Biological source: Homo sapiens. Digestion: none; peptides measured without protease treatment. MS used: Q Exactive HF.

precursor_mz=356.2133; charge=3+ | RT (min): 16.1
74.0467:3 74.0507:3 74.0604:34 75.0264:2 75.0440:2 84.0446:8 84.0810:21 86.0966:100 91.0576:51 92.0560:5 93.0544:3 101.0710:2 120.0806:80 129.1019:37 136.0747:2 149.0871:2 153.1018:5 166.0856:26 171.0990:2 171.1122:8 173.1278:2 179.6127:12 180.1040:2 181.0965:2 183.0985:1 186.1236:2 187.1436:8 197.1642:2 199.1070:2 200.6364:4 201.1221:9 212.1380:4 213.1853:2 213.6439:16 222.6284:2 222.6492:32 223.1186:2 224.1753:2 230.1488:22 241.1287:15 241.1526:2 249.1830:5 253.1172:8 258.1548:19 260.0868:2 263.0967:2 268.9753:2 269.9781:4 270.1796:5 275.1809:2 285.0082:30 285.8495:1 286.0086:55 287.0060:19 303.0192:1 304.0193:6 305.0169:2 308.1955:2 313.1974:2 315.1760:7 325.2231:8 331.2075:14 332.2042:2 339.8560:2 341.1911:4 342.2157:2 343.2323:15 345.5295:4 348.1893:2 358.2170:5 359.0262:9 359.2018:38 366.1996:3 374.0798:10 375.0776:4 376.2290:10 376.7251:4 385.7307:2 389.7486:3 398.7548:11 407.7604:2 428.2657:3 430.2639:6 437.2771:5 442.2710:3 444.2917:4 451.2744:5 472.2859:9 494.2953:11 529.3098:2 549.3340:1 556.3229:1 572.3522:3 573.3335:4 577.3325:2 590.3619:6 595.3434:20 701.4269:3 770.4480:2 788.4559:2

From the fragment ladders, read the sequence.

The precursor at m/z 356.2133 with charge 3+ has a neutral mass of 1065.618 Da.

For the y series, read from the C-terminus and start from water plus a proton (19.018):
y1 166.0856: +147.0678 = F
y2 253.1172: +87.0316 = S
y3 366.1996: +113.0824 = L/I
y4 494.2953: +128.0957 = K
y5 595.3434: +101.0481 = T
Interval from the last y ion to the full peptide (MH+): 471.28 = a gap, left open

b ladder, starting at 1.007 for a proton, read from the N-terminus:
b2 258.1548: +257.1475 = a gap that may be E + K, or R + T (this step gives no order)
b3 359.2018: +101.0470 = T
b4 472.2859: +113.0841 = L/I
b5 573.3335: +101.0476 = T
b6 701.4269: +128.0934 = K
Whole peptide (MH+, less water) minus the last b ion: 347.19 = a gap, left open

What the steps support is (257.1475 Da)TLTKLSF; they leave the rest open. Mass does not tell L from I, so L stands for either.

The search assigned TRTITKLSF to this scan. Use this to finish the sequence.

TR accounts for the 257.1475 gap (calc. 257.149).
Whole peptide: calculated 1065.618 Da, measured 1065.618.

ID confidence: high
Ions assigned:
  74.0604 a1
  84.0810 immonium K-NH3
  86.0966 immonium L/I
  120.0806 immonium F
  166.0856 y1
  171.0990 b3-H2O++
  173.1278 int LS-CO
  180.1040 b3++
  201.1221 int LS
  212.1380 int TK-H2O
  230.1488 int TK
  241.1287 b2-NH3
  253.1172 y2
  258.1548 b2
  325.2231 int ITK-H2O
  331.2075 a3
  341.1911 b3-H2O
  342.2157 b6-H2O++
  343.2323 int ITK
  348.1893 y3-H2O
  359.2018 b3
  366.1996 y3
  398.7548 b7-H2O++
  407.7604 b7++
  430.2639 int TKLS
  442.2710 b8-H2O++
  444.2917 a4
  451.2744 b8++
  472.2859 b4
  494.2953 y4
  573.3335 b5
  577.3325 y5-H2O
  595.3434 y5
  701.4269 b6